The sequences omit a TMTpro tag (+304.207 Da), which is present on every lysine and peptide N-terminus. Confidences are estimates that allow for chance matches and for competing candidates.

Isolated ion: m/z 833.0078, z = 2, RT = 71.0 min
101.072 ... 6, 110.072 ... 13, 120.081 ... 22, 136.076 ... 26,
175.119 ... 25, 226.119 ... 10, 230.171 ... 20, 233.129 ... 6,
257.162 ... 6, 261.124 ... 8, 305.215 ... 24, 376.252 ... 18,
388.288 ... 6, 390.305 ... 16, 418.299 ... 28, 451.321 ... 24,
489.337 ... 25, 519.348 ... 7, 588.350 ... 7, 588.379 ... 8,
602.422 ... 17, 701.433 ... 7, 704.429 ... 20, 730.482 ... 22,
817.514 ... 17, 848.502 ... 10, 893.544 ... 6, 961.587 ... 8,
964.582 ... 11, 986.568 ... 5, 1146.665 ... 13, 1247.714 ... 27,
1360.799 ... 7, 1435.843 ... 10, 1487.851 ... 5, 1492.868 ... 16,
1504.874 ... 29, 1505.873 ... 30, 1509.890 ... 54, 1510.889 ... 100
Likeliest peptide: LTGQIFLGGSIVR - 99%
Chemical formula: C70[13C]7H130N18[15N]2O20; Monoisotopic mass: 1663.9946 Da; Mass error: +3.9 ppm; Matched intensity: 35%; Protein: Selenium-binding protein 2 (Selenbp2, Q63836); Taxon: Mus musculus; Order not shown by the fragments: G3-Q4, G8-V12
Ions assigned:
  101.072 immonium Q
  120.081 immonium F
  175.119 y1
  257.162 y2-17
  305.215 whole tag
  390.305 a1
  418.299 b1
  519.348 b2
  588.350 y6
  701.433 y7
  704.429 b4
  817.514 b5
  848.502 y8
  961.587 y9
  964.582 b6
  1146.665 y11
  1247.714 y12

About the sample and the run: Material from Mus musculus was analysed. The study examines how protein solubility changes in mouse liver with age, profiling soluble and insoluble (insolubilome) protein fractions. Liver tissue fractions from mice of different ages were TMT 18-plex labelled, pooled and fractionated, so each run holds all conditions. The sample: run type: fraction series; material: liver; fraction: 22. The digest was prepared with trypsin. Spectra from Orbitrap Exploris 480, fragmentation method HCD.